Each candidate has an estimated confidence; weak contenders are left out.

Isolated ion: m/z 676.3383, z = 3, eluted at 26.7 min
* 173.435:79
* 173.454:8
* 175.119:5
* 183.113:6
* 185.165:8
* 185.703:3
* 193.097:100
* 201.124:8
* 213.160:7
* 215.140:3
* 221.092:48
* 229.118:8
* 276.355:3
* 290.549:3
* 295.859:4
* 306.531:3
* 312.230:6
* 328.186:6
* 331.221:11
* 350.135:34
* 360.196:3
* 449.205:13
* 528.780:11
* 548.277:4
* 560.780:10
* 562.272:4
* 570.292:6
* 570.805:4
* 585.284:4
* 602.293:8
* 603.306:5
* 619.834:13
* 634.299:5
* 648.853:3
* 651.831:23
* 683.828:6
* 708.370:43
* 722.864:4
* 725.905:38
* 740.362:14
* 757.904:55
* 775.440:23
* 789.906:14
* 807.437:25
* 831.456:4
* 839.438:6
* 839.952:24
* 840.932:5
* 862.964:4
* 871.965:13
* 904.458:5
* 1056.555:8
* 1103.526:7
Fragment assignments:
- 175.119: y1
- 331.221: y2
- 560.780: y9²⁺
- 634.299: y10²⁺
- 683.828: y11²⁺
- 740.362: y12²⁺
- 789.906: y13²⁺
- 839.438: y14²⁺
- 221.092: b2
- 350.135: b3
- 449.205: b4
- 548.277: b5
- 1103.526: y9-NH3
- 528.780: y9-CH4SO²⁺
- 602.293: y10-CH4SO²⁺
- 651.831: y11-CH4SO²⁺
- 708.370: y12-CH4SO²⁺
- 757.904: y13-CH4SO²⁺
- 807.437: y14-CH4SO²⁺
- 193.097: a2
- 312.230: internal-VVI
- 328.186: internal-EVV
- 360.196: internal-IVM[Oxidation]
Candidate: GYEVVIVM[Oxidation]PETM[Oxidation]SVERR
Confidence: 0.99
Modified residues: oxidation on M8 and oxidation on M12; Formula: C86H143N23O29S2; Calculated mass: 2025.9863 Da; Share of listed intensity explained: 59%; Cleavages seen: 9 of 16; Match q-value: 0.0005; From protein: Cysteine synthase (cysK, Q186F0); Organism: Clostridioides difficile; Measured neutral mass: 2025.993 Da

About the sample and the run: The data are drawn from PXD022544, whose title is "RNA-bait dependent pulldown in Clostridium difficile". Species sampled: Clostridioides difficile 630. RNA-binding proteins of Clostridium difficile strain 630 were captured from cell lysate with biotinylated bait RNAs on streptavidin beads and identified by mass spectrometry. Conditions of this sample: strain: 630; material: cell lysate; extract: RNA-bait pull-down eluate (streptavidin beads). Protein cleavage by trypsin. Peptides were fragmented with HCD and the spectra were recorded on Orbitrap Fusion.